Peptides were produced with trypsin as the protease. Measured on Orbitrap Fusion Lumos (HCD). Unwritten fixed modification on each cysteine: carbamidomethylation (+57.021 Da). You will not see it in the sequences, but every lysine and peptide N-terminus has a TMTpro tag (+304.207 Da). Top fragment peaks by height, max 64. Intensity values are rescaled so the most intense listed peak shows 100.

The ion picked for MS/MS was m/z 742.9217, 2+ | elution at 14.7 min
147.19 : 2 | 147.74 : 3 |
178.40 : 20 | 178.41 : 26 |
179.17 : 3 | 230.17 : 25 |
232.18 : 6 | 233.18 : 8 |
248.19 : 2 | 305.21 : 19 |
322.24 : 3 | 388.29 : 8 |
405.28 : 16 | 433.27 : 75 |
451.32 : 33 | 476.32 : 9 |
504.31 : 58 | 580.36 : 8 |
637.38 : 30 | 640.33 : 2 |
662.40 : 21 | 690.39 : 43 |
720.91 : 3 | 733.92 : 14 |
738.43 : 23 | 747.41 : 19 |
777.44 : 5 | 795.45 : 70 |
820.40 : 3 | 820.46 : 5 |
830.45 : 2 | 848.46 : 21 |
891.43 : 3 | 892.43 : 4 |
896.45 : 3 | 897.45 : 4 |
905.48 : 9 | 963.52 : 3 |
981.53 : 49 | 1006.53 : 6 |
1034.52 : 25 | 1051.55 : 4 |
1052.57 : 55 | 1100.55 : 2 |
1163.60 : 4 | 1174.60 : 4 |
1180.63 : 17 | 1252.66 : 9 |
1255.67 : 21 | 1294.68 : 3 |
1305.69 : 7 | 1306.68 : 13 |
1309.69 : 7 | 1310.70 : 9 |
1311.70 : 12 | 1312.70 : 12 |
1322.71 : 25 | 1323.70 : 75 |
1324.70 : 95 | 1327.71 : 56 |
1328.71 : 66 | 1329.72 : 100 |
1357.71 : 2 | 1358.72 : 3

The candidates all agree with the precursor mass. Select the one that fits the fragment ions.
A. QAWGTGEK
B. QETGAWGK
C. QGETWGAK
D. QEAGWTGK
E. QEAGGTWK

Select A (QAWGTGEK). Matched b and y ions: 14 for A, 4 for B, 4 for C, 5 for D and 7 for E.

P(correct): 0.99
Annotated peaks: cleaved tag 305.21, a1 405.28, b1 433.27, y1 451.32, a2 476.32, b2 504.31, y2 580.36, y3 637.38, a3 662.40, b3 690.39, precursor-H2O++ 733.92, y4 738.43, b4 747.41, y5-H2O 777.44, y5 795.45, a5 820.46, b5-H2O 830.45, b5 848.46, b6 905.48, y6-H2O 963.52, y6 981.53, a7 1006.53, b7 1034.52, y7 1052.57